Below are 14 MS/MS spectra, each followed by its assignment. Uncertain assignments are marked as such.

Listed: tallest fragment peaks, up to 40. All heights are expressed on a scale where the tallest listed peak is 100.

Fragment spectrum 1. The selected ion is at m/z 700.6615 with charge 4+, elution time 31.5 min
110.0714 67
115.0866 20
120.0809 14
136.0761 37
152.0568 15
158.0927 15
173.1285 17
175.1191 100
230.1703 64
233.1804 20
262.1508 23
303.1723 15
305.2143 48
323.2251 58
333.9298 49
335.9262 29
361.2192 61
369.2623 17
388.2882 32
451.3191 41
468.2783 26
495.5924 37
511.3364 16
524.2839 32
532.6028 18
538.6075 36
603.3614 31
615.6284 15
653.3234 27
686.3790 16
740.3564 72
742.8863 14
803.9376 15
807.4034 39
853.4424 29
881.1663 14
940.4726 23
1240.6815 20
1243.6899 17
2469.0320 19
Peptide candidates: {"[+304.2071]-K[+304.2071]QQSIAGSADSK[+304.2071]PIDVSR": 0.90}
Chemical formula: C102[13C]21H210N28[15N]6O38; Monoisotopic mass: 2798.6072 Da; Explained intensity: 26%; Bonds covered: 7 of 17; Protein's organism: Homo sapiens
Ions assigned: 175.1191 is y1 +R | 262.1508 is y2 +S | 361.2192 is y3 +V | 686.3790 is y6 +PID | 603.3614 is y8(2+) +SK[+304.2071] | 803.9376 is y13(2+) | 369.2623 is b1(2+) +[+304.2071]-K[+304.2071] | 158.0927 is y1-NH3 | 305.2143 is whole tag

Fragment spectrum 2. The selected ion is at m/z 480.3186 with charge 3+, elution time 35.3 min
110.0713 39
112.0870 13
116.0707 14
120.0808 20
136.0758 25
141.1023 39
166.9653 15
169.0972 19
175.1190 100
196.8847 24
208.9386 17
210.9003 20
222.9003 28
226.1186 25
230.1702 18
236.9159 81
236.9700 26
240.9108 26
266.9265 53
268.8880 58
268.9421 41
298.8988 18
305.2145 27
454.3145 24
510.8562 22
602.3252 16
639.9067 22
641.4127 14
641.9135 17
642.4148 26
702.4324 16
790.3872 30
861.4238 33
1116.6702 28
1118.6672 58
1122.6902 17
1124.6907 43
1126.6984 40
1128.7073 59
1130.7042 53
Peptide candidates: {"[+304.2071]-K[+304.2071]AVLMIR": 0.80, "[+304.2071]-K[+304.2071]VLAIMR": 0.10}
More than one peptide fits the precursor and some of the fragments.
Ions assigned, assuming the first: 175.1190 is y1 +R | 702.4324 is y6 | 454.3145 is b3(2+) +[+304.2071]-K[+304.2071]AV | 510.8562 is b4(2+) +L | 112.0870 is immonium R-NH3 | 305.2145 is whole tag

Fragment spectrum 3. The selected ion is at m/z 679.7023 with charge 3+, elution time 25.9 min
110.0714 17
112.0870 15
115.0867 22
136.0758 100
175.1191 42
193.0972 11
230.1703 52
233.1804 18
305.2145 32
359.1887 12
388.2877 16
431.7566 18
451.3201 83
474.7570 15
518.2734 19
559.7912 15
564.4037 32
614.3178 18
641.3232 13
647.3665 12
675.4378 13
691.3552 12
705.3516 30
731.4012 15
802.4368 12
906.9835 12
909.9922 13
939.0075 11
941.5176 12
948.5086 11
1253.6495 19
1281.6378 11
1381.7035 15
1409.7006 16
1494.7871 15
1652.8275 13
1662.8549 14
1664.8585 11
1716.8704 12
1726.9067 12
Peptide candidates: {"[+304.2071]-SRAEAESM[+15.9949]YQIK[+304.2071]": 0.90}
Chemical formula: C75[13C]14H147N19[15N]4O28S; Monoisotopic mass: 2036.0858 Da; Explained intensity: 44%; Bonds covered: 4 of 11; Protein's organism: Homo sapiens
Ions assigned: 451.3201 is y1 +K[+304.2071] | 564.4037 is y2 +I | 948.5086 is b6 | 474.7570 is b6(2+) | 518.2734 is b7(2+) +S | 675.4378 is y3-NH3 | 731.4012 is b4-NH3 | 802.4368 is b5-NH3 | 1281.6378 is b9-CH4SO | 1409.7006 is b10-CH4SO | 112.0870 is immonium R-NH3 | 136.0758 is immonium Y | 305.2145 is whole tag

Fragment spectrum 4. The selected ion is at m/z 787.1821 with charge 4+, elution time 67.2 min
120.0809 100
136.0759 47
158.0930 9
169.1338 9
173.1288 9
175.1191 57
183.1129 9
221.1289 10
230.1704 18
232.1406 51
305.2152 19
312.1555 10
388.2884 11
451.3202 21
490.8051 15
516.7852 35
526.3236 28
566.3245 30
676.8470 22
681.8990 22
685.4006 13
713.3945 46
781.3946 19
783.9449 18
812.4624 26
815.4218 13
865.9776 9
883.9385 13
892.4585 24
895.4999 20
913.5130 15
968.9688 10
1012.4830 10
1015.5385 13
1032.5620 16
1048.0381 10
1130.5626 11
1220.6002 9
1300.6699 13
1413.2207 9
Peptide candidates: {"[+304.2071]-NEK[+304.2071]APVDFGYVGIDSILEQMRR": 0.90}
Chemical formula: C127[13C]14H227N33[15N]4O41S; Monoisotopic mass: 3144.6887 Da; Explained intensity: 54%; Bonds covered: 6 of 21; Protein's organism: Homo sapiens
Ions assigned: 175.1191 is y1 +R | 1032.5620 is y8 | 516.7852 is y8(2+) | 892.4585 is y15(2+) | 1048.0381 is y18(2+) +PVD | 490.8051 is b3(2+) +[+304.2071]-NEK[+304.2071] | 526.3236 is b4(2+) +A | 681.8990 is b7(2+) +PVD | 783.9449 is b9(2+) +FG | 158.0930 is y1-NH3 | 815.4218 is y6-NH3 | 1015.5385 is y8-NH3 | 1130.5626 is y9-NH3 | 1300.6699 is y11-NH3 | 312.1555 is int. PVD | 120.0809 is immonium F | 136.0759 is immonium Y | 305.2152 is whole tag

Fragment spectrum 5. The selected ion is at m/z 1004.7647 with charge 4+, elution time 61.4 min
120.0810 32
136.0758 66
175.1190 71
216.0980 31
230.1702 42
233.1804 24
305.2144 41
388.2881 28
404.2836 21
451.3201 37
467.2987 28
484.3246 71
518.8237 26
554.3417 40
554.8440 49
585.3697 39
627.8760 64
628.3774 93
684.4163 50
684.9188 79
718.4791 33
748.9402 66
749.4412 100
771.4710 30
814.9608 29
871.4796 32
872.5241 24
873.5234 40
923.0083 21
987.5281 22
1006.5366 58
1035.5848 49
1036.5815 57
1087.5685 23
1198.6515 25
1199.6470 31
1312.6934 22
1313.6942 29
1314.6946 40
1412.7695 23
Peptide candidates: {"[+304.2071]-GK[+304.2071]NQAFIEMNTEEAANTM[+15.9949]VNYYTSVTPVLR": 0.85, "[+304.2071]-GK[+304.2071]NQAFIEM[+15.9949]NTEEAANTMVNYYTSVTPVLR": 0.05}
Too few site-determining ions to place the modification firmly.
Chemical formula: C163[13C]14H281N41[15N]4O56S2; Monoisotopic mass: 4015.0316 Da; Explained intensity: 76%; Bonds covered: 14 of 29; Protein's organism: Homo sapiens
Ions assigned, assuming the first: 175.1190 is y1 +R | 484.3246 is y4 +PVL | 585.3697 is y5 +T | 771.4710 is y7 +SV | 872.5241 is y8 +T | 1035.5848 is y9 +Y | 1198.6515 is y10 +Y | 1312.6934 is y11 +N | 518.8237 is b4(2+) | 554.3417 is b5(2+) +A | 627.8760 is b6(2+) +F | 684.4163 is b7(2+) +I | 748.9402 is b8(2+) +E | 871.4796 is b10(2+) +MN | 467.2987 is y4-NH3 | 216.0980 is int. NT | 120.0810 is immonium F | 136.0758 is immonium Y | 305.2144 is whole tag | 554.8440 is b5(2+) 13C | 628.3774 is b6(2+) 13C | 684.9188 is b7(2+) 13C | 749.4412 is b8(2+) 13C | 1036.5815 is y9 13C | 1199.6470 is y10 13C | 1313.6942 is y11 13C | 1314.6946 is y11 13C2

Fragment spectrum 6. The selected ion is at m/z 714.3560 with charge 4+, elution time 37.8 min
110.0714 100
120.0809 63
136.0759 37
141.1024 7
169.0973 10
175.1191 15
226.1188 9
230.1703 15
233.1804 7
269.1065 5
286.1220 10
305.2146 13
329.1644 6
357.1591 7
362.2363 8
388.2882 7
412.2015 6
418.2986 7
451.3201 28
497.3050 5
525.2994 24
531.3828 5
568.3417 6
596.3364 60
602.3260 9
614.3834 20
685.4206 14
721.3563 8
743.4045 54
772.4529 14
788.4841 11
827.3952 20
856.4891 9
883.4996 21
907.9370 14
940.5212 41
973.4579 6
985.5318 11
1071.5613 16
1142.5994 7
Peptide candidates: {"[+304.2071]-GYAFIEYEHERDMHSAYK[+304.2071]": 0.99}
Chemical formula: C117[13C]14H190N28[15N]4O37S; Monoisotopic mass: 2853.4041 Da; Explained intensity: 67%; Bonds covered: 12 of 17; Protein's organism: Homo sapiens
Ions assigned: 451.3201 is y1 +K[+304.2071] | 614.3834 is y2 +Y | 685.4206 is y3 +A | 772.4529 is y4 +S | 362.2363 is b1 +[+304.2071]-G | 525.2994 is b2 +Y | 596.3364 is b3 +A | 743.4045 is b4 +F | 856.4891 is b5 +I | 985.5318 is b6 +E | 907.9370 is b12(2+) | 973.4579 is b13(2+) +M | 497.3050 is a2 | 568.3417 is a3 | 269.1065 is int. MH | 110.0714 is immonium H | 120.0809 is immonium F | 136.0759 is immonium Y | 305.2146 is whole tag

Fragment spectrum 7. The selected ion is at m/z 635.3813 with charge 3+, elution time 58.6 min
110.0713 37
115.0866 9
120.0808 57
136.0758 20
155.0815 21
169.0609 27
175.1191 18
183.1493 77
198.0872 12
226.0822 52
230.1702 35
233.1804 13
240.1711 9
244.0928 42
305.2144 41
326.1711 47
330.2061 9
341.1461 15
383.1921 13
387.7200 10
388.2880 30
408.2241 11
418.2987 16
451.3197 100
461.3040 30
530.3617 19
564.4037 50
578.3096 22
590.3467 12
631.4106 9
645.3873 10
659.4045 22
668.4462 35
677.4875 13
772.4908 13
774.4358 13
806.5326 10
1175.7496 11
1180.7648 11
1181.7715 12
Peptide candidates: {"[+42.0106]-GSGPIDPK[+304.2071]ELLK[+304.2071]": 0.99}
Chemical formula: C74[13C]14H148N16[15N]4O25; Monoisotopic mass: 1903.1276 Da; Explained intensity: 50%; Bonds covered: 7 of 11; Protein's organism: Homo sapiens
Ions assigned: 451.3197 is y1 +K[+304.2071] | 564.4037 is y2 +L | 677.4875 is y3 +L | 806.5326 is y4 +E | 668.4462 is y6(2+) +PK[+304.2071] | 244.0928 is b3 +[+42.0106]-GSG | 341.1461 is b4 +P | 169.0609 is b2-H2O | 226.0822 is b3-H2O | 326.1711 is int. PID | 383.1921 is int. GPID | 645.3873 is int. DPK[+304.2071] | 659.4045 is int. PK[+304.2071]E | 772.4908 is int. PK[+304.2071]EL | 774.4358 is int. DPK[+304.2071]E | 305.2144 is whole tag

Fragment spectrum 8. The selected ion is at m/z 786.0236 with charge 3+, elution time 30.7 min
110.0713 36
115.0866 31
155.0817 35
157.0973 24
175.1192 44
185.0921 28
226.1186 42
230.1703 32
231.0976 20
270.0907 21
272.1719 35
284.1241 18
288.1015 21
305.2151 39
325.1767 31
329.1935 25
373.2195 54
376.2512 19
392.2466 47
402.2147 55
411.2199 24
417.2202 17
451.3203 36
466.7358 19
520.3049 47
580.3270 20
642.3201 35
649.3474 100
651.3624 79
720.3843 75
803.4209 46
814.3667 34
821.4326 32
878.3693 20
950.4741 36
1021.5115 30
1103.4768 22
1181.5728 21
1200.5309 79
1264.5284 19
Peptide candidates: {"[+304.2071]-SQEATEAAPSCVGDM[+15.9949]ADTPR": 0.99}
Chemical formula: C88[13C]7H155N25[15N]2O38S2; Monoisotopic mass: 2355.0643 Da; Explained intensity: 63%; Bonds covered: 12 of 19; Protein's organism: Homo sapiens
Ions assigned: 175.1192 is y1 +R | 272.1719 is y2 +P | 373.2195 is y3 +T | 878.3693 is y8 | 1264.5284 is y12 | 392.2466 is b1 +[+304.2071]-S | 520.3049 is b2 +Q | 649.3474 is b3 +E | 720.3843 is b4 +A | 821.4326 is b5 +T | 950.4741 is b6 +E | 1021.5115 is b7 +A | 642.3201 is y6-CH4SO | 814.3667 is y8-CH4SO | 1103.4768 is y11-CH4SO | 1200.5309 is y12-CH4SO | 803.4209 is b5-H2O | 157.0973 is int. VG | 185.0921 is int. PS | 231.0976 is int. TE | 270.0907 is int. PSC-H2O | 288.1015 is int. PSC | 305.2151 is whole tag

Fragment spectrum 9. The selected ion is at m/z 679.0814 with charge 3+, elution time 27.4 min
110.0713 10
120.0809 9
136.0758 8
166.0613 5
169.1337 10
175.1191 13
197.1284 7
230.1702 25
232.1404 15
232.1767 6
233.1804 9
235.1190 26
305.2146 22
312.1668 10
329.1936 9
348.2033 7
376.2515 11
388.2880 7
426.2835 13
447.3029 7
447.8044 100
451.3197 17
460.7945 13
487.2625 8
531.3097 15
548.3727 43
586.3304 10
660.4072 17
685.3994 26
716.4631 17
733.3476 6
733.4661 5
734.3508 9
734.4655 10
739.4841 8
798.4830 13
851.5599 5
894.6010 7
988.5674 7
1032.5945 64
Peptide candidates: {"[+304.2071]-PEPTK[+304.2071]SAPAPK[+304.2071]": 0.90}
Chemical formula: C74[13C]21H158N16[15N]6O25; Monoisotopic mass: 2034.2295 Da; Explained intensity: 18%; Bonds covered: 4 of 10; Protein's organism: Homo sapiens
Ions assigned: 451.3197 is y1 +K[+304.2071] | 548.3727 is y2 +P | 716.4631 is y4 +PA | 531.3097 is b2 +[+304.2071]-PE | 305.2146 is whole tag

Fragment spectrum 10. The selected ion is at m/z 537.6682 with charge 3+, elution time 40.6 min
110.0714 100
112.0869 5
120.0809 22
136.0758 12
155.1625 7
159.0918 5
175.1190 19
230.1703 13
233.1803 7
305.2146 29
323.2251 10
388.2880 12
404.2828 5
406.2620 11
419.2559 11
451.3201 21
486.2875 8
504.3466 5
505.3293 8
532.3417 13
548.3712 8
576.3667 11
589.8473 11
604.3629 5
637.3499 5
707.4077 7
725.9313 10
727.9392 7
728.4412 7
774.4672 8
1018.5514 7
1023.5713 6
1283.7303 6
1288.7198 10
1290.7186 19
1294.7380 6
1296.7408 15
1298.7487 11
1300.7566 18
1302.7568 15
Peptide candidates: {"[+304.2071]-NLIEVMRK[+304.2071]": 0.90}
Chemical formula: C59[13C]14H129N15[15N]4O18S; Monoisotopic mass: 1609.9835 Da; Explained intensity: 18%; Bonds covered: 4 of 7; Protein's organism: Homo sapiens
Ions assigned: 451.3201 is y1 +K[+304.2071] | 419.2559 is b1 +[+304.2071]-N | 532.3417 is b2 +L | 774.4672 is b4 +IE | 504.3466 is a2 | 112.0869 is immonium R-NH3 | 305.2146 is whole tag

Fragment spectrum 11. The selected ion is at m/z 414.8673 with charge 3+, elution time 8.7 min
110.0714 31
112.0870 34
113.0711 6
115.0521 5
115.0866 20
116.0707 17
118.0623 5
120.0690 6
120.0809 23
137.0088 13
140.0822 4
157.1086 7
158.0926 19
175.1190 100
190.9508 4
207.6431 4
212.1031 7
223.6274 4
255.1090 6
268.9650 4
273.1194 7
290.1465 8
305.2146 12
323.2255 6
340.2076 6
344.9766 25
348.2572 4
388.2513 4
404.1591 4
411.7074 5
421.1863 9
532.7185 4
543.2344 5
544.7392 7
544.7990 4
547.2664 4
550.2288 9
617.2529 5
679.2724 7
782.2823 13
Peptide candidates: {"[+304.2071]-RCEEMDR": 0.99}
Chemical formula: C42[13C]7H84N14[15N]2O17S2; Monoisotopic mass: 1241.5817 Da; Explained intensity: 50%; Bonds covered: 6 of 6; Protein's organism: Homo sapiens
Ions assigned: 175.1190 is y1 +R | 290.1465 is y2 +D | 421.1863 is y3 +M | 550.2288 is y4 +E | 679.2724 is y5 +E | 782.2823 is y6 +C | 411.7074 is b4(2+) | 157.1086 is y1-H2O | 158.0926 is y1-NH3 | 273.1194 is y2-NH3 | 404.1591 is y3-NH3 | 112.0870 is immonium R-NH3 | 305.2146 is whole tag

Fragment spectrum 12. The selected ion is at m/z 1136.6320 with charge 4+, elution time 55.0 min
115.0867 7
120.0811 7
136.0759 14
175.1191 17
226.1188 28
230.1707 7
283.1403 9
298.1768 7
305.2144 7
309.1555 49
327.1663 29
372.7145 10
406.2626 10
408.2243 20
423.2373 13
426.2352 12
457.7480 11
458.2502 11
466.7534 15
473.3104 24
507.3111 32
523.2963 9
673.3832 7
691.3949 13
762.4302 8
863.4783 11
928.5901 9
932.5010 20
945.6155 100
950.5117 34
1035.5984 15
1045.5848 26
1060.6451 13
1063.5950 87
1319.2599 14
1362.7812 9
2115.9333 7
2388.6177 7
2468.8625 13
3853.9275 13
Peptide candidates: {"[+304.2071]-TTPSATSLPQTVVMTSPVTLTSQTTK[+304.2071]TDDPQLK[+304.2071]R": 0.90}
Chemical formula: C178[13C]21H339N45[15N]6O65S; Monoisotopic mass: 4542.5036 Da; Explained intensity: 77%; Bonds covered: 12 of 33; Protein's organism: Homo sapiens
Ions assigned: 175.1191 is y1 +R | 945.6155 is y5 | 473.3104 is y5(2+) | 1060.6451 is y6 +D | 1319.2599 is y18(2+) | 1362.7812 is y19(2+) +S | 406.2626 is b1 +[+304.2071]-T | 507.3111 is b2 +T | 691.3949 is b4 +PS | 762.4302 is b5 +A | 863.4783 is b6 +T | 950.5117 is b7 +S | 1063.5950 is b8 +L | 928.5901 is y5-NH3 | 673.3832 is b4-H2O | 932.5010 is b7-H2O | 1045.5848 is b8-H2O | 1035.5984 is a8 | 226.1188 is int. PQ | 298.1768 is int. SLP | 309.1555 is int. PQT-H2O | 327.1663 is int. PQT | 426.2352 is int. SLPQ | 305.2144 is whole tag

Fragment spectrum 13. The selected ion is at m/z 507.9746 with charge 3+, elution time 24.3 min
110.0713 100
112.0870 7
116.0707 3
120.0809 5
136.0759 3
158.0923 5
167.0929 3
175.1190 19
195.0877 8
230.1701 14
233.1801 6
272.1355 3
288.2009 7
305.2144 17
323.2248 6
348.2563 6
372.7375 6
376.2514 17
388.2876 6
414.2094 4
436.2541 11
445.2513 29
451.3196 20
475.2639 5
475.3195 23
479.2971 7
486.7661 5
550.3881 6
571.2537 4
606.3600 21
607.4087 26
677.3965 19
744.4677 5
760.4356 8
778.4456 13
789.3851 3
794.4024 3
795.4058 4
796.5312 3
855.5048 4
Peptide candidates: {"[+304.2071]-AVMATHGVK[+304.2071]": 0.99}
Chemical formula: C55[13C]14H118N14[15N]4O17S; Monoisotopic mass: 1520.8994 Da; Explained intensity: 66%; Bonds covered: 8 of 8; Protein's organism: Homo sapiens
Ions assigned: 451.3196 is y1 +K[+304.2071] | 550.3881 is y2 +V | 607.4087 is y3 +G | 744.4677 is y4 +H | 372.7375 is y4(2+) | 376.2514 is b1 +[+304.2071]-A | 475.3195 is b2 +V | 606.3600 is b3 +M | 677.3965 is b4 +A | 778.4456 is b5 +T | 486.7661 is b7(2+) +HG | 760.4356 is b5-H2O | 348.2563 is a1 | 167.0929 is int. HG-CO | 195.0877 is int. HG | 110.0713 is immonium H | 305.2144 is whole tag

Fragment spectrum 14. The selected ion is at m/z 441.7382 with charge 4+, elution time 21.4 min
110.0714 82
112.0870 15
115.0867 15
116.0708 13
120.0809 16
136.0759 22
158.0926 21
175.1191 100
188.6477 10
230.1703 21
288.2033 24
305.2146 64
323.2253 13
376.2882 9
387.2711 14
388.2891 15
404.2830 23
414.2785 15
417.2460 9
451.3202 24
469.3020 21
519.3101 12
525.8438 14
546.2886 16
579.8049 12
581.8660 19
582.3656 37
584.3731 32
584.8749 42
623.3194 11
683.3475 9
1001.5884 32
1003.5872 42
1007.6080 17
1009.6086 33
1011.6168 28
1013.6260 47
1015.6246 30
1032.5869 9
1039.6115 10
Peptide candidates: {"[+304.2071]-VDSGYRVHEELR": 0.99}
Chemical formula: C70[13C]7H123N21[15N]2O24; Monoisotopic mass: 1762.9287 Da; Explained intensity: 43%; Bonds covered: 8 of 11; Protein's organism: Homo sapiens
Ions assigned: 175.1191 is y1 +R | 288.2033 is y2 +L | 417.2460 is y3 +E | 546.2886 is y4 +E | 683.3475 is y5 +H | 579.8049 is y9(2+) | 623.3194 is y10(2+) +S | 404.2830 is b1 +[+304.2071]-V | 519.3101 is b2 +D | 158.0926 is y1-NH3 | 376.2882 is a1 | 110.0714 is immonium H | 112.0870 is immonium R-NH3 | 136.0759 is immonium Y | 305.2146 is whole tag

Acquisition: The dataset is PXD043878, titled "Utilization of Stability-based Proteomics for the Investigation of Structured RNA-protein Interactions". The biological material was derived from Homo sapiens. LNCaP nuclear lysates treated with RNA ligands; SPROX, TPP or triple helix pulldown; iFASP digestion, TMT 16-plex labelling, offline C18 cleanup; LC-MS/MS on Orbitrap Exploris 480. The sample: strain: LNCaP; material: nuclear lysate. Digestion was done with trypsin. Instrument: Orbitrap Exploris 480; fragmentation: HCD.